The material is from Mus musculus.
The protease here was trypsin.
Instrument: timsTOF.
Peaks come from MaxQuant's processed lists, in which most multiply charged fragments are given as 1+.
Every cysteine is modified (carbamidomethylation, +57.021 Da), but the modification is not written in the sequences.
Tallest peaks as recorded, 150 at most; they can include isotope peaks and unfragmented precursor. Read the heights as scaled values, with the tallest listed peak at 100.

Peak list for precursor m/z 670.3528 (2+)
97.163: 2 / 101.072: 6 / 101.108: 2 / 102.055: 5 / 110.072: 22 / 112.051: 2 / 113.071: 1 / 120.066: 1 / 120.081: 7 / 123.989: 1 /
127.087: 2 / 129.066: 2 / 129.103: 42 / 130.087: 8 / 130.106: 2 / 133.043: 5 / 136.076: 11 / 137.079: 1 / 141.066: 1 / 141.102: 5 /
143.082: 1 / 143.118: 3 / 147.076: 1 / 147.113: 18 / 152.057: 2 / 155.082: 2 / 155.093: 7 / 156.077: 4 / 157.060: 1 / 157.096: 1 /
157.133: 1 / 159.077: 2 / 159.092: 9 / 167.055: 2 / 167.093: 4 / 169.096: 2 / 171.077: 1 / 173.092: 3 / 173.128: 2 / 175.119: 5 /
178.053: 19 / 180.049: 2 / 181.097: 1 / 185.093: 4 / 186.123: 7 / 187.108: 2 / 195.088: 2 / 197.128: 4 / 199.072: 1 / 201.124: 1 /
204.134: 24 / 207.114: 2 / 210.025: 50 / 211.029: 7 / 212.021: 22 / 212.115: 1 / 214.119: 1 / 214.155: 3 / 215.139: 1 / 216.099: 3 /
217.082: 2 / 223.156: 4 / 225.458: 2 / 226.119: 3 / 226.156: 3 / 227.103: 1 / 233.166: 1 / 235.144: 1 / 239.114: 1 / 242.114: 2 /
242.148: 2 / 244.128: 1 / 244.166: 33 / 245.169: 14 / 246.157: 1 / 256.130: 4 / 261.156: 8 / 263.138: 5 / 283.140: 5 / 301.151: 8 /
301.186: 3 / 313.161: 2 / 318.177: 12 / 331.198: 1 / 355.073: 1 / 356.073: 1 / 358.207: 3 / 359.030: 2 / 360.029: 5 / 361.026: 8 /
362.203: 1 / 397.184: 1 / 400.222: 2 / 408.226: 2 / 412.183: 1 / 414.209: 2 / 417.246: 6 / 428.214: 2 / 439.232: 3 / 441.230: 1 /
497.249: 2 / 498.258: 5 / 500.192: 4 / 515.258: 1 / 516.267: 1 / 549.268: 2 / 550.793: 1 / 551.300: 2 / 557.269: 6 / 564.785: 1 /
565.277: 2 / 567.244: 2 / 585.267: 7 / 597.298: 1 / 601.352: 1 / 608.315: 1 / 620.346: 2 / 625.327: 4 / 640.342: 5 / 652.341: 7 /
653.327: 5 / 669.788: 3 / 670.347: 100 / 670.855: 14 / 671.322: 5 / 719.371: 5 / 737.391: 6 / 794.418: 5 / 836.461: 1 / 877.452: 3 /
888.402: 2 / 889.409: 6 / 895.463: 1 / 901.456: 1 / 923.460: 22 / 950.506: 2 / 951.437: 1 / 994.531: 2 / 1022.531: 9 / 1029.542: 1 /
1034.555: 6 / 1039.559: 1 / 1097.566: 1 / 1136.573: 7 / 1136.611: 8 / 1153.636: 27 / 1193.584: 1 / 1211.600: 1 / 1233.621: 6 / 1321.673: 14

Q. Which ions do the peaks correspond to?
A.
ion	m/z
y1	147.113
y2	204.134
y3	318.177
y4	417.246
y11	1153.636
b5	497.249
b8	794.418
b9	923.460
b10	1022.531
b11	1136.573
b12	1193.584
b12(2+)	597.298
y1-18	129.103
y1-17	130.087
y2-18	186.123
y2-17	187.108
y3-17	301.151
y4-17	400.222
y11-17	1136.611
a2	159.077
a3	216.099
a9	895.463
a10	994.531
K immonium	101.108
E immonium	102.055
y1-18 M+1	130.106

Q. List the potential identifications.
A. ADGPRPTVEVNGK
Assignment confidence: 99%

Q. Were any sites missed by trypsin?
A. The peptide contains none.

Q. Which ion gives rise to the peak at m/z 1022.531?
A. The peak at m/z 1022.531 is b10: the first 10 residues (ADGPRPTVEV), charge 1+.

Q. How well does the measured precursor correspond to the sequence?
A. Theoretical m/z = 670.3519, thus error = +1.4 ppm.